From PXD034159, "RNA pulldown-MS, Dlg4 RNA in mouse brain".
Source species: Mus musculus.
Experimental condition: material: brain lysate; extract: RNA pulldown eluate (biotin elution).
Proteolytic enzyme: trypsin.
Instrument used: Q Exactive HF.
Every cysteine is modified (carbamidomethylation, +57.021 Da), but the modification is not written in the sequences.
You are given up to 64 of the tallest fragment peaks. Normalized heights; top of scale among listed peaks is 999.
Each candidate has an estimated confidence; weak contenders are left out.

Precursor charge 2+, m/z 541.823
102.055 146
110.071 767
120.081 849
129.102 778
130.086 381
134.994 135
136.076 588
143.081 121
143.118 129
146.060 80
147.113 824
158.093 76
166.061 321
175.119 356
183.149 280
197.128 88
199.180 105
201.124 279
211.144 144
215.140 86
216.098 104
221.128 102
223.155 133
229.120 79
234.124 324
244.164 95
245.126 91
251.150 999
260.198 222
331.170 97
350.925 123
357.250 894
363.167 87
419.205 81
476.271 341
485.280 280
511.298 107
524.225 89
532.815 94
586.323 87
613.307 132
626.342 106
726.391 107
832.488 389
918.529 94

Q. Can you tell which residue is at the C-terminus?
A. That is lysine (K).

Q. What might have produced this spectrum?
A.
* LHTNFLPLK - confident

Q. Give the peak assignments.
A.
* 110.071 = imm. H
* 120.081 = imm. F
* 129.102 = y1-H2O
* 130.086 = y1-NH3
* 147.113 = y1
* 183.149 = int. LP-CO
* 211.144 = int. LP
* 216.098 = int. TN
* 223.155 = a2
* 251.150 = b2
* 260.198 = y2
* 357.250 = y3
* 363.167 = int. TNF
* 476.271 = y8-H2O²⁺
* 485.280 = y8²⁺
* 532.815 = prec-H2O²⁺
* 613.307 = b5
* 726.391 = b6
* 832.488 = y7
* 918.529 = b8-H2O